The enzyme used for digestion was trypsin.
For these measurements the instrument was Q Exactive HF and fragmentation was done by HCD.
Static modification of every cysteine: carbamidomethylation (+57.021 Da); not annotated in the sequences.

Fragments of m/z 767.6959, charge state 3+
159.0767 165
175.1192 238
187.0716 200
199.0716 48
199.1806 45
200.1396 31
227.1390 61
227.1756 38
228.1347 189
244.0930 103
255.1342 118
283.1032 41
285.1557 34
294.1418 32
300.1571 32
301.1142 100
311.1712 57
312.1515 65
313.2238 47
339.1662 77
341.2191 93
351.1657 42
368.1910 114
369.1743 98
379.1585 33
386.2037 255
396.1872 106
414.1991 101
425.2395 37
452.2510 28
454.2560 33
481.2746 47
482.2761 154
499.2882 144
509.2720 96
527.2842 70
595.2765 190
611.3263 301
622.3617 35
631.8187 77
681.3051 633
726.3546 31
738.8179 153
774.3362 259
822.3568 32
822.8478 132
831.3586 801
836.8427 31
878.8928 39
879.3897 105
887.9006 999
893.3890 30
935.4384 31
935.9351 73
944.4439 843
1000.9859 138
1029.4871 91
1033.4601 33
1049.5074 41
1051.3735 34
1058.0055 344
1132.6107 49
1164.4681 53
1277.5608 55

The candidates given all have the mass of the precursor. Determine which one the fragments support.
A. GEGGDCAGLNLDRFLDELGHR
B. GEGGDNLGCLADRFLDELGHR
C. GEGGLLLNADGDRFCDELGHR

C, namely GEGGLLLNADGDRFCDELGHR. Series b and y, matched ions: 10 for A, 10 for B and 19 for C.

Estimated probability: 0.99
Labelled peaks: {"887.9006": "y15^2", "944.4439": "y16^2", "831.3586": "y14^2", "681.3051": "y11^2", "1058.0055": "y19^2", "611.3263": "y5", "774.3362": "y13^2", "386.2037": "a5", "175.1192": "y1", "187.0716": "b2", "595.2765": "y9^2", "228.1347": "int(LN)", "159.0767": "a2", "738.8179": "y12^2", "499.2882": "a6", "1000.9859": "y17^2", "822.8478": "y14-NH3^2", "396.1872": "b5-H2O", "879.3897": "y15-NH3^2", "244.0930": "b3", "414.1991": "b5", "301.1142": "b4", "509.2720": "b6-H2O", "341.2191": "int(LLN)", "1029.4871": "y18^2", "935.9351": "y16-NH3^2", "527.2842": "b6", "199.1806": "int(LL-CO)", "283.1032": "b4-H2O", "878.8928": "y15-H2O^2", "227.1756": "int(LL)", "622.3617": "b7-H2O", "1033.4601": "y8", "300.1571": "int(ELG)", "822.3568": "y14-H2O^2", "200.1396": "int(LN-CO)", "726.3546": "y6", "935.4384": "y16-H2O^2"}